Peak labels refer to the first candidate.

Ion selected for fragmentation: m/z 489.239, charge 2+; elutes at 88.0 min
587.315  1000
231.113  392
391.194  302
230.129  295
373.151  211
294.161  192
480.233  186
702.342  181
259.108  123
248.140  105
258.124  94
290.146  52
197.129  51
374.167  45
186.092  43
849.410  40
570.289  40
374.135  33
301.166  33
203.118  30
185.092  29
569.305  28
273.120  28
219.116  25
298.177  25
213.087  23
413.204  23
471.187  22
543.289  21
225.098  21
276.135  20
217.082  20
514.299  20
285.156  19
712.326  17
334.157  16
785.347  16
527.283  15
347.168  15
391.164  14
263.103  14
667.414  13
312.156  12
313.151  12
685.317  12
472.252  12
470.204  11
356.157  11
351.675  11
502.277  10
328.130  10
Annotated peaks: y2 +DR = 290.146, y3 +T = 391.194, y5 +PV = 587.315, y5²⁺ = 294.161, y6 +D = 702.342, y6²⁺ = 351.675, y7 +F = 849.410, b2 +QF = 276.135, b3 +D = 391.164, y2-NH3 = 273.120, y3-NH3 = 374.167, y4-H2O = 472.252, y5-H2O = 569.305, y5-NH3 = 570.289, y5-H2O²⁺ = 285.156, y6-NH3 = 685.317, b2-H2O = 258.124, b2-NH3 = 259.108, b3-H2O = 373.151, b3-NH3 = 374.135, b4-H2O = 470.204, b4-NH3 = 471.187, b7-H2O = 785.347, a2 = 248.140, prec-H2O²⁺ = 480.233, int. DP-CO = 185.092, int. PV = 197.129, int. DP = 213.087, int. TD = 217.082, int. FD = 263.103, int. PVT = 298.177, int. DPV = 312.156, int. DPVT = 413.204
Hits:
- QFDPVTDR [0.99]
Modifications: none
Molecular formula: C42H64N12O15
From protein: Large ribosomal subunit protein bL25 (rplY, Q8KCQ1)
Position in protein: 78-85

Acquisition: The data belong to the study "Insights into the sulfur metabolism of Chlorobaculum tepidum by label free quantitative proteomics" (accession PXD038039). Origin (species): Chlorobaculum tepidum TLS. Recorded for this sample: material: whole cell lysate; time: 20 hours post incubation. Proteins were proteolysed with trypsin. For these spectra the fragmentation method was HCD.